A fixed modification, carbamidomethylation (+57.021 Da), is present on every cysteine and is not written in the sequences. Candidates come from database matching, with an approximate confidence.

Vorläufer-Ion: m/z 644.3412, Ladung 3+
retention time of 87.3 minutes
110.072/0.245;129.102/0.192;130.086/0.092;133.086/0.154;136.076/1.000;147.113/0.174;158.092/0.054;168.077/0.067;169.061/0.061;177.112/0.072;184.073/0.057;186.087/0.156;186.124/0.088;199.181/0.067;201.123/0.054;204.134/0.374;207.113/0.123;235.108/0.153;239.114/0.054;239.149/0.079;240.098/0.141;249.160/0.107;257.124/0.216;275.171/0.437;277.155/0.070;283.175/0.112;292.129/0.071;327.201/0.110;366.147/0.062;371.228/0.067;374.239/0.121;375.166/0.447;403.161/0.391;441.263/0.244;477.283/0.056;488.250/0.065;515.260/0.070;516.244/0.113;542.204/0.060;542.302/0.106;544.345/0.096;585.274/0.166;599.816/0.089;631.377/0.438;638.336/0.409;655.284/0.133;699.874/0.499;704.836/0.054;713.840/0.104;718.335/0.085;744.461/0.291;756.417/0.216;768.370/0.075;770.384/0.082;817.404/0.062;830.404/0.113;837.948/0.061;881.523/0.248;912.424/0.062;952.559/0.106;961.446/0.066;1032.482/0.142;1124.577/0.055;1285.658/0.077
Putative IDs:
1. QGAYLLSDMAHISGLVAGK | 0.99
Chemical formula: C85H139N23O26S; Precursor error: +1.8 ppm; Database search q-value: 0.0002; Protein's organism: Phaffia rhodozyma; Measured neutral mass: 1930.002 Da; Order taken from the database: Q1-G2, G14-L15
Peak annotations:
110.072/0.245 imm. H;129.102/0.192 y1-H2O;130.086/0.092 y1-NH3;133.086/0.154 unassigned;136.076/1.000 imm. Y;147.113/0.174 y1;158.092/0.054 a2;168.077/0.067 b2-H2O;169.061/0.061 b2-NH3;177.112/0.072 unassigned;184.073/0.057 unassigned;186.087/0.156 b2;186.124/0.088 y2-H2O;199.181/0.067 unassigned;201.123/0.054 internal-LS;204.134/0.374 y2;207.113/0.123 internal-AY-CO;235.108/0.153 internal-AY;239.114/0.054 b3-H2O;239.149/0.079 unassigned;240.098/0.141 b3-NH3;249.160/0.107 internal-YL-CO;257.124/0.216 b3;275.171/0.437 y3;277.155/0.070 internal-YL;283.175/0.112 unassigned;292.129/0.071 internal-GAY;327.201/0.110 unassigned;366.147/0.062 unassigned;371.228/0.067 internal-ISGL;374.239/0.121 y4;375.166/0.447 unassigned;403.161/0.391 b4-NH3;441.263/0.244 y9++;477.283/0.056 unassigned;488.250/0.065 unassigned;515.260/0.070 b5-H2O;516.244/0.113 b5-NH3;542.204/0.060 unassigned;542.302/0.106 y11++;544.345/0.096 y6;585.274/0.166 b11-H2O++;599.816/0.089 y12++;631.377/0.438 y7;638.336/0.409 precursor-H2O+++;655.284/0.133 unassigned;699.874/0.499 y14++;704.836/0.054 unassigned;713.840/0.104 b14-H2O++;718.335/0.085 unassigned;744.461/0.291 y8;756.417/0.216 y15++;768.370/0.075 unassigned;770.384/0.082 b15-H2O++;817.404/0.062 unassigned;830.404/0.113 b8-H2O;837.948/0.061 y16++;881.523/0.248 y9;912.424/0.062 unassigned;952.559/0.106 y10;961.446/0.066 b9-H2O;1032.482/0.142 b10-H2O;1124.577/0.055 unassigned;1285.658/0.077 y13

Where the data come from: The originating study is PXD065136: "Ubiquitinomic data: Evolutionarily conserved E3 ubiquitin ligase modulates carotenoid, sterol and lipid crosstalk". The sample was obtained from Phaffia rhodozyma. The sample: strain: CBS 6938; material: cells; time: 12 h culture; extract: K-ε-GG ubiquitin remnant peptide enrichment. The sample was digested using trypsin. Spectra were recorded on Q Exactive HF-X using HCD fragmentation.